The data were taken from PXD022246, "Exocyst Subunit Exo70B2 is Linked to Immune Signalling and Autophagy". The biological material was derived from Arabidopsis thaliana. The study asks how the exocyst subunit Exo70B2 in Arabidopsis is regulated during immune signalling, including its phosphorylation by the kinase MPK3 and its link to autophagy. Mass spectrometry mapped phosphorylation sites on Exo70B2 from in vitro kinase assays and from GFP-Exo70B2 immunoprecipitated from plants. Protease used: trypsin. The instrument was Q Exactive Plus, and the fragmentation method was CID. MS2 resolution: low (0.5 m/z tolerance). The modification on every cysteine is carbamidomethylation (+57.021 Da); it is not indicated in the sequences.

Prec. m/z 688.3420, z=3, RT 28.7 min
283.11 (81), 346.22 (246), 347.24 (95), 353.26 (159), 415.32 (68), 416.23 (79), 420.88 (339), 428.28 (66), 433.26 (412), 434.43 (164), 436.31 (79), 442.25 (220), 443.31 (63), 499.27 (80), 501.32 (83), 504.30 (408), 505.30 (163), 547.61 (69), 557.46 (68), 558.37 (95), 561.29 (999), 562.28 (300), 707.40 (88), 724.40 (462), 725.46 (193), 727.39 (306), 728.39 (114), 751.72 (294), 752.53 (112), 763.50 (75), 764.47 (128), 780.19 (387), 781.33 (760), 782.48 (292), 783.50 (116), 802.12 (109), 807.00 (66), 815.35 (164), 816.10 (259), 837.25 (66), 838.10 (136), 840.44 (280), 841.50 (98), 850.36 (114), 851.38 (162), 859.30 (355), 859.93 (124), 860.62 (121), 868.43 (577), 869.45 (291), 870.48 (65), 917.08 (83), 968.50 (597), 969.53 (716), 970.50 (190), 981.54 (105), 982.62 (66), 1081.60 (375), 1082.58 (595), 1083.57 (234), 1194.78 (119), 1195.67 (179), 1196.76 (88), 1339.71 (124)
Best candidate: DPSAAGDILQ[Deamidated]ILSGYGASGNR
ID confidence: 0.85
Other possibilities: DPSAAGDILQILSGYGASGNR as its M+1 isotope, probability 0.10
The 1 Da shift has two readings: isotope or deamidation.
Modified residues: deamidation on Q10 | Calculated mass: 2061.9967 Da
Explained peaks for the leading candidate: 346.22: y_3; 353.26: b_4-H2O; 415.32: y_4-H2O; 416.23: y_4-NH3; 420.88: b_9++; 433.26: y_4; 434.43: y_4 isotope; 442.25: b_5; 443.31: b_5 isotope; 499.27: b_6; 504.30: y_5; 505.30: y_5 isotope; 561.29: y_6; 562.28: y_6 isotope; 707.40: y_7-NH3; 724.40: y_7; 727.39: b_8; 728.39: b_8 isotope; 763.50: y_8-H2O; 780.19: b_16++; 781.33: y_8; 782.48: y_8 isotope; 807.00: b_17-H2O++; 816.10: b_17++; 838.10: y_17-H2O++; 840.44: b_9; 841.50: b_9 isotope; 850.36: y_9-H2O or b_18-H2O++; 851.38: y_9-NH3; 859.30: b_18++; 868.43: y_9; 869.45: y_9 isotope; 917.08: y_19-H2O++; 969.53: b_10; 970.50: b_10 isotope; 981.54: y_10; 982.62: y_10 isotope; 1082.58: b_11; 1083.57: b_11 isotope; 1195.67: b_12; 1196.76: b_12 isotope; 1339.71: b_14